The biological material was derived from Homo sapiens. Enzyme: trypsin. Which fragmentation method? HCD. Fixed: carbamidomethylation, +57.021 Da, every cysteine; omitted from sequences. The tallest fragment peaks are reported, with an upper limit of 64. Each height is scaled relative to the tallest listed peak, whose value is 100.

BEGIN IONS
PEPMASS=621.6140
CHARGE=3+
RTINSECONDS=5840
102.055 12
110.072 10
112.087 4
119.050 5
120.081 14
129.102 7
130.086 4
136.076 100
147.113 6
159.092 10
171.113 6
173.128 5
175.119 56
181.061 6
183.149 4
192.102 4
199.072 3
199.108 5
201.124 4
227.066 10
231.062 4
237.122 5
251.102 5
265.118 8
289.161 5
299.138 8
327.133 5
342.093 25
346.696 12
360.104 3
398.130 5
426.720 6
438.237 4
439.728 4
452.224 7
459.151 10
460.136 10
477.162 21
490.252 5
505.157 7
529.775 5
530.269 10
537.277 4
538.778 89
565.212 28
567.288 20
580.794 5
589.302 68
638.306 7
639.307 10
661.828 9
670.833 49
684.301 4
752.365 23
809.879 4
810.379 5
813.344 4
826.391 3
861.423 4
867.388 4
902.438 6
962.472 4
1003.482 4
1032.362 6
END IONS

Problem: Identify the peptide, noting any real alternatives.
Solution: EN(+0.98)DYYTPTGEFRVDR (very high)

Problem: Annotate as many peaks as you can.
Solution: 175.119 [y1], 346.696 [y5(2+)], 439.728 [y7(2+)], 490.252 [y8(2+)], 538.778 [y9(2+)], 589.302 [y10(2+)], 670.833 [y11(2+)], 752.365 [y12(2+)], 809.879 [y13(2+)], 867.388 [y14(2+)], 360.104 [b3], 861.423 [y7-17], 962.472 [y8-17], 529.775 [y9-18(2+)], 530.269 [y9-17(2+)], 580.794 [y10-17(2+)], 661.828 [y11-18(2+)], 227.066 [b2-18], 342.093 [b3-18], 505.157 [b4-18], 102.055 [a1], 171.113 [internal TP-28], 199.108 [internal TP], 231.062 [internal N(+0.98)D], 237.122 [internal YT-28], 265.118 [internal YT], 299.138 [internal YY-28], 327.133 [internal YY], 112.087 [imm R-17], 120.081 [imm F], 136.076 [imm Y], 810.379 [y13(2+)+i]

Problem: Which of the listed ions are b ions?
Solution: b3.

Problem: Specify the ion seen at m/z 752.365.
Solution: At m/z 752.365: y12(2+), corresponding to the last 12 residues (YYTPTGEFRVDR), charge 2+.

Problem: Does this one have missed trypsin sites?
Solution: Missed after R12; count 1.